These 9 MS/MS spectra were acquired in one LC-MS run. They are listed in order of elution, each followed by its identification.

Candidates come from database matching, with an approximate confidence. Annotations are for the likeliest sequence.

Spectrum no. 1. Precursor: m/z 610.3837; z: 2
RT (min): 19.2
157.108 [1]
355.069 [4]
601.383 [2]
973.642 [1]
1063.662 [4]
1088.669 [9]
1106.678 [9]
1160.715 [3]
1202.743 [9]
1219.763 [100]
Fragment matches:
| m/z | ion |
|---|---|
| 1063.66 | y9 |
| 973.64 | b8 |
| 1088.67 | b9 |
| 601.38 | precursor-H2O(2+) |
| 1219.76 | precursor |
Sequence: RPIKPPRKDL (0.90)
Theoretical neutral mass: 1218.7561 Da
Backbone bonds with an ion: 3 of 9
Residues whose order the peaks leave open: P2-K8

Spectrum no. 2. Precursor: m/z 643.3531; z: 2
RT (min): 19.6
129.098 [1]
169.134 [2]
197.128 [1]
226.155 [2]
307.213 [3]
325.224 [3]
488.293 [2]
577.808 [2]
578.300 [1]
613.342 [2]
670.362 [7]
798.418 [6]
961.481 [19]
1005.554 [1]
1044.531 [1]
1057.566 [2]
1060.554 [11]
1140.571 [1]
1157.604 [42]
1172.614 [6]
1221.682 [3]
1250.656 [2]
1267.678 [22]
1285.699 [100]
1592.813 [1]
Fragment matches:
| m/z | ion |
|---|---|
| 613.34 | y5 |
| 670.36 | y6 |
| 798.42 | y7 |
| 961.48 | y8 |
| 1060.55 | y9 |
| 1157.60 | y10 |
| 226.16 | b2 |
| 325.22 | b3 |
| 488.29 | b4 |
| 577.81 | b10(2+) |
| 1140.57 | y10-NH3 |
| 307.21 | b3-H2O |
| 1285.70 | precursor |
| 169.13 | internal-PV-CO |
| 197.13 | internal-PV |
Sequence: KPVYQGHRSTL (0.99)
Theoretical neutral mass: 1284.6939 Da
Backbone bonds with an ion: 7 of 10
Residues whose order the peaks leave open: H7-T10

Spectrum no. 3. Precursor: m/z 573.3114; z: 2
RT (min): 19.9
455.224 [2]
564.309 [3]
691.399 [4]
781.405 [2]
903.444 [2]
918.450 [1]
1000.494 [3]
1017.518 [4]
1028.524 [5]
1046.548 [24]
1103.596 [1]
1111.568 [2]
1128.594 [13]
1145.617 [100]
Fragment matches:
| m/z | ion |
|---|---|
| 691.40 | y5 |
| 1017.52 | y8 |
| 455.22 | b4 |
| 1028.52 | b8 |
| 903.44 | y7-NH3 |
| 1000.49 | y8-NH3 |
| 564.31 | precursor-H2O(2+) |
| 1145.62 | precursor |
Sequence: KPNDFRNRV (0.90)
Theoretical neutral mass: 1144.6101 Da
Backbone bonds with an ion: 3 of 8
Residues whose order the peaks leave open: P2-D4, F5-R8

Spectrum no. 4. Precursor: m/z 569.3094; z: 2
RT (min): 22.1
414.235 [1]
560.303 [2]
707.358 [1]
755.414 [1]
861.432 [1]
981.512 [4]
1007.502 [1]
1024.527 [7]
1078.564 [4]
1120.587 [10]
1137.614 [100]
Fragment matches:
| m/z | ion |
|---|---|
| 414.24 | y5 |
| 755.41 | y8 |
| 981.51 | y10 |
| 707.36 | b6-NH3 |
| 861.43 | b8-NH3 |
| 560.30 | precursor-H2O(2+) |
| 1137.61 | precursor |
Sequence: RPENRAPGAGL (0.90)
Theoretical neutral mass: 1136.6051 Da
Backbone bonds with an ion: 3 of 10
Residues whose order the peaks leave open: P2-E3, N4-A6, P7-L11

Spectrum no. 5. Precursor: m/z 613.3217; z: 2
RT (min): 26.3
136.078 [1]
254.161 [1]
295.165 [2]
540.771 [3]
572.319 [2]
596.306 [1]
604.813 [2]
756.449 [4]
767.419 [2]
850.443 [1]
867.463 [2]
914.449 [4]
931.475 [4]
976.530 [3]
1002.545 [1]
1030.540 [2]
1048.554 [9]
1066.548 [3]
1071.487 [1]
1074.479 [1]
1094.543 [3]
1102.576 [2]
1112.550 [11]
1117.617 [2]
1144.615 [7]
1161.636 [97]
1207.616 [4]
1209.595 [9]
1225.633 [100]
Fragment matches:
| m/z | ion |
|---|---|
| 295.17 | y2 |
| 254.16 | b2 |
| 931.48 | b8 |
| 1094.54 | b9 |
| 767.42 | b7-NH3 |
| 914.45 | b8-NH3 |
| 1030.54 | b9-CH4SO |
| 1066.55 | a9 |
| 604.81 | precursor-NH3(2+) |
| 1225.63 | precursor |
| 136.08 | imm(Y) |
Sequence: RPRSSTVM[+15.9949]YI (0.90)
Theoretical neutral mass: 1224.6285 Da
Backbone bonds with an ion: 3 of 9
Residues whose order the peaks leave open: R1-P2, R3-M8

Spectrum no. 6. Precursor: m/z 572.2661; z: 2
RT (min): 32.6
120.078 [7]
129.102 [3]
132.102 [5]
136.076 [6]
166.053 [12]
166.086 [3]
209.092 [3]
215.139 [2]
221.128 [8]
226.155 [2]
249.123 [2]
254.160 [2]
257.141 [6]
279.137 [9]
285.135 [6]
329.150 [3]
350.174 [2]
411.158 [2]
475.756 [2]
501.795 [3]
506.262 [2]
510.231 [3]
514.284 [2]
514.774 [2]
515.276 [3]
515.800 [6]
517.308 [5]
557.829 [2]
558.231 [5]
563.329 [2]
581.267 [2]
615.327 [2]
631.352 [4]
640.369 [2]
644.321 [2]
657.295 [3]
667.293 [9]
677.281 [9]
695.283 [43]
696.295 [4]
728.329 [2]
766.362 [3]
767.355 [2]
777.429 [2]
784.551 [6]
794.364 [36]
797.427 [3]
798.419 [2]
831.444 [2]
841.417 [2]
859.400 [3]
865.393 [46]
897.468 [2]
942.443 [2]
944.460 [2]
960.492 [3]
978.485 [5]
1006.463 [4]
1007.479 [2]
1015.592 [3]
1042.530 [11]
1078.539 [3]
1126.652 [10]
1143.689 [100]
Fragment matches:
| m/z | ion |
|---|---|
| 166.05 | y1 |
| 279.14 | y2 |
| 350.17 | y3 |
| 859.40 | y8 |
| 1006.46 | y9 |
| 285.14 | b2 |
| 558.23 | b5 |
| 695.28 | b6 |
| 794.36 | b7 |
| 865.39 | b8 |
| 978.49 | b9 |
| 215.14 | y2-CH4SO |
| 677.28 | b6-H2O |
| 257.14 | a2 |
| 667.29 | a6 |
| 766.36 | a7 |
| 120.08 | imm(F) |
Sequence: HFDASHVALM[+15.9949] (0.99)
Theoretical neutral mass: 1142.5179 Da
Backbone bonds with an ion: 7 of 9
Residues whose order the peaks leave open: D3-S5

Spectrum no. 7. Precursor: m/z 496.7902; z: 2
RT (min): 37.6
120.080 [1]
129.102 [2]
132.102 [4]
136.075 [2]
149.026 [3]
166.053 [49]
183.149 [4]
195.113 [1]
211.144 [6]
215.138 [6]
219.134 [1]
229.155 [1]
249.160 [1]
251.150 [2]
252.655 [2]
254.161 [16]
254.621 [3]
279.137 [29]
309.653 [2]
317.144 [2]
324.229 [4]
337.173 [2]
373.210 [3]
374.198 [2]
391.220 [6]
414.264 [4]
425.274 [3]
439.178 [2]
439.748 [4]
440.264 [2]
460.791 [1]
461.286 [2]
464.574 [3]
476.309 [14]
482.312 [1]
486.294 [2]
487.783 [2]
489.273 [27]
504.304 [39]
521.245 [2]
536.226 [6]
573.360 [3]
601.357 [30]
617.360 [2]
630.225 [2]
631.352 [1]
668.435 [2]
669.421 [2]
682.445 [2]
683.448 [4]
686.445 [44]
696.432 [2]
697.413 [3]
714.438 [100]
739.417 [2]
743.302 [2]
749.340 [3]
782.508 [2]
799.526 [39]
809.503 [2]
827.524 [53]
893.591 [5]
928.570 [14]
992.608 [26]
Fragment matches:
| m/z | ion |
|---|---|
| 166.05 | y1 |
| 279.14 | y2 |
| 489.27 | y4 |
| 739.42 | y6 |
| 254.16 | b2 |
| 391.22 | b3 |
| 504.30 | b4 |
| 252.66 | b4(2+) |
| 601.36 | b5 |
| 714.44 | b6 |
| 827.52 | b7 |
| 414.26 | b7(2+) |
| 215.14 | y2-CH4SO |
| 425.27 | y4-CH4SO |
| 373.21 | b3-H2O |
| 486.29 | b4-H2O |
| 696.43 | b6-H2O |
| 697.41 | b6-NH3 |
| 476.31 | a4 |
| 573.36 | a5 |
| 686.45 | a6 |
| 799.53 | a7 |
| 487.78 | precursor-H2O(2+) |
| 183.15 | internal-LP-CO |
| 211.14 | internal-LP |
| 251.15 | internal-HL |
| 324.23 | internal-LPL |
| 461.29 | internal-HLPL |
Sequence: RPHLPLLM[+15.9949] (0.99)
Theoretical neutral mass: 991.5637 Da
Backbone bonds with an ion: 6 of 7
Residues whose order the peaks leave open: R1-P2

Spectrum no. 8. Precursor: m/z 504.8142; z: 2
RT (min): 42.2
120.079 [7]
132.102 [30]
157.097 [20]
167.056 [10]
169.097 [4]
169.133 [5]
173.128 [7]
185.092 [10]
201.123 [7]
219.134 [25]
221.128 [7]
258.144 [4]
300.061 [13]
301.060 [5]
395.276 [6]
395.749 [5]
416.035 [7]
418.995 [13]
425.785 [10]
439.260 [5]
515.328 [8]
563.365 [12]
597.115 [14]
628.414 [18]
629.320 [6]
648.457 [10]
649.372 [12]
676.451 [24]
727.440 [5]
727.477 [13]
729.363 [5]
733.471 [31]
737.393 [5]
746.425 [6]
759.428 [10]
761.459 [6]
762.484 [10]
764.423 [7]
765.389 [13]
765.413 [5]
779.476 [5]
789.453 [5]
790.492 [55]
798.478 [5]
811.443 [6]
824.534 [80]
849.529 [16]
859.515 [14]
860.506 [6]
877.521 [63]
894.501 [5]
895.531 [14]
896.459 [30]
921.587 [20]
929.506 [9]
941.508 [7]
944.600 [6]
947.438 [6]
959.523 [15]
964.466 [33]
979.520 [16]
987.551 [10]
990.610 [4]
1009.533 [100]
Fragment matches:
| m/z | ion |
|---|---|
| 132.10 | y1 |
| 515.33 | y5 |
| 628.41 | y6 |
| 727.48 | y7 |
| 824.53 | y8 |
| 921.59 | y9 |
| 185.09 | b2 |
| 877.52 | b9 |
| 439.26 | b9(2+) |
| 859.52 | b9-H2O |
| 860.51 | b9-NH3 |
| 157.10 | a2 |
| 849.53 | a9 |
Sequence: SPPVIAGRVL (0.99)
Theoretical neutral mass: 1007.6128 Da
Backbone bonds with an ion: 6 of 9
Residues whose order the peaks leave open: A6-V9

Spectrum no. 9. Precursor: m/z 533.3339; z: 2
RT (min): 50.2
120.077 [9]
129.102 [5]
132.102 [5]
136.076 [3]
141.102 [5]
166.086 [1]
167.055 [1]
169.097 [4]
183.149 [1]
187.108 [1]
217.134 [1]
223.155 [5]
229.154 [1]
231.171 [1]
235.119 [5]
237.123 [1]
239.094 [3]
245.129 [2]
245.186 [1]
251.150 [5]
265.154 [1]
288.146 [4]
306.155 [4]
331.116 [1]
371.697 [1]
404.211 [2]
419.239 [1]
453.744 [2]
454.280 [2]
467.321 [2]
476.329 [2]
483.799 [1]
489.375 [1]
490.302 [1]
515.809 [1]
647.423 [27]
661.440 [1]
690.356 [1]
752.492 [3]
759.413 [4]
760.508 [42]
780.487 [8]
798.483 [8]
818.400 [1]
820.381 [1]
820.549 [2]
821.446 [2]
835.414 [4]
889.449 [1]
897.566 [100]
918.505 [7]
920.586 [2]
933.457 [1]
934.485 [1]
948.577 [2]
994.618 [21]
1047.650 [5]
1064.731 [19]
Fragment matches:
| m/z | ion |
|---|---|
| 265.15 | y2 |
| 647.42 | y5 |
| 760.51 | y6 |
| 897.57 | y7 |
| 994.62 | y8 |
| 169.10 | b2 |
| 306.16 | b3 |
| 419.24 | b4 |
| 948.58 | b8 |
| 288.15 | b3-H2O |
| 141.10 | a2 |
| 920.59 | a8 |
| 223.16 | internal-HL-CO |
| 235.12 | internal-PH |
| 251.15 | internal-HL |
Sequence: APHLLRLFV (0.99)
Theoretical neutral mass: 1064.6495 Da
Backbone bonds with an ion: 6 of 8
Residues whose order the peaks leave open: L5-L7

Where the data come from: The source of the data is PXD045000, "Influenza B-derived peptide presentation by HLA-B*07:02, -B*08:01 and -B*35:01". Derived from Homo sapiens. Cryomilled cell lysis, HLA-I immunoaffinity purification with W6/32, acid elution, RP-HPLC fractionation pooled into 9 pools, iRT peptides spiked; DDA LC-MS/MS on Q Exactive Plus. The sample: strain: C1R.B*07:02; material: B-lymphoblastoid cells; genotype: transfected with HLA-B*07:02; treatment: uninfected; extract: HLA class I peptides immunopurified with W6/32 antibody; fraction: pool 8. Sample preparation did not include digestion with a protease.